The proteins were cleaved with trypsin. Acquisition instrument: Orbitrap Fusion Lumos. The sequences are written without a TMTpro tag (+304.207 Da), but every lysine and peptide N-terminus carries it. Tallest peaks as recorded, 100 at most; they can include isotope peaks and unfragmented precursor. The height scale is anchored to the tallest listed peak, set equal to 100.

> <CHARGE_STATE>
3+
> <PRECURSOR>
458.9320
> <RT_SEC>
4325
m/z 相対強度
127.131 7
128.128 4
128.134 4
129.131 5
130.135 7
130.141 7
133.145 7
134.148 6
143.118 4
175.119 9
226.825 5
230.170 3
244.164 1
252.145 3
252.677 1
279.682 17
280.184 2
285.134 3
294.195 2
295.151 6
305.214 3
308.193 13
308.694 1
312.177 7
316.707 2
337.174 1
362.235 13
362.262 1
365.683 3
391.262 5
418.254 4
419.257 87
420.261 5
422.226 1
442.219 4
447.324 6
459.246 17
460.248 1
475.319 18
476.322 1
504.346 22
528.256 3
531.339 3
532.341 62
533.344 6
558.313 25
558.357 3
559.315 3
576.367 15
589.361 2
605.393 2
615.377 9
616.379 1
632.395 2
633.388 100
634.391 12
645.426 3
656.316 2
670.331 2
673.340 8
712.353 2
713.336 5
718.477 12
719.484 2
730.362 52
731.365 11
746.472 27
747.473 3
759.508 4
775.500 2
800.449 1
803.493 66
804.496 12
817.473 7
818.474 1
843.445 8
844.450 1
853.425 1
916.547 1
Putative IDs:
- NILGDVFHR	very high, 99%
Modifications: only the fixed ones | Monoisotopic mass: 1373.7740 Da | Precursor error: +0.1 ppm | Bond coverage: 8 of 8 | Observed mass: 1373.774 Da
Annotation:
419.257 b(1)+
532.341 b(2)+
730.362 y(6)+
558.313 y(4)+
504.346 a(2)+
731.365 y(6)+ iso1
175.119 y(1)+
673.340 y(5)+
843.445 y(7)+
133.145 reporter ion
130.141 reporter ion
312.177 y(2)+
817.473 b(5)+
127.131 reporter ion
130.135 reporter ion
295.151 y(2)-NH3+
533.344 b(2)+ iso1
134.148 reporter ion
129.131 reporter ion
391.262 a(1)+
420.261 b(1)+ iso1
713.336 y(6)-NH3+
128.128 reporter ion
128.134 reporter ion
442.219 y(3)-NH3+
559.315 y(4)+ iso1
305.214 cleaved tag
285.134 internal-FH
645.426 b(3)+
365.683 y(6)++
712.353 y(6)-H2O+
656.316 y(5)-NH3+
844.450 y(7)+ iso1
422.226 y(7)++
818.474 b(5)+ iso1
337.174 y(5)++
916.547 b(6)+
800.449 b(5)-NH3+